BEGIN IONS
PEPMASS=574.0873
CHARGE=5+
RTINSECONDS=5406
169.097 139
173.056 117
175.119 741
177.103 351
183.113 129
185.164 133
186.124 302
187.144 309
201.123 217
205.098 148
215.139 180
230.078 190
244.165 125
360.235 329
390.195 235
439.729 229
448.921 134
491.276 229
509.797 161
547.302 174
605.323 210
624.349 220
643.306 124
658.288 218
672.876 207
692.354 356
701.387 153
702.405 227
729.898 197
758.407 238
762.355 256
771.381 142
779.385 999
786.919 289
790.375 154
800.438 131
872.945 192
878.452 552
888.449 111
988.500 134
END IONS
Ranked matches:
1. TNHSAFLFGFGDGGGGPTQTMVDRLKR (good, 90%)
Chemical formula: C125H192N38O38S
Intensity explained: 30%
Cleavages seen: 10 of 26
Species: Equus caballus
Residues whose order the peaks leave open: T1-L7, F8-F10, G11-D12, T18-Q19, T20-K26
Assignments:
ion	m/z
y1	175.119
int. GDG	230.078
y11 3+	448.921
y8 2+	509.797
y10 2+	624.349
y11 2+	672.876
y12 2+	701.387
y13 2+	729.898
y14 2+	758.407
b7	771.381
y15 2+	786.919
y17 2+	872.945

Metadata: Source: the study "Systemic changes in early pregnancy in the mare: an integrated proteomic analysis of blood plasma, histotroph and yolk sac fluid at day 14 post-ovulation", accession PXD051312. Taxonomy: Equus caballus. Digestion: trypsin. Method used for fragmentation: HCD.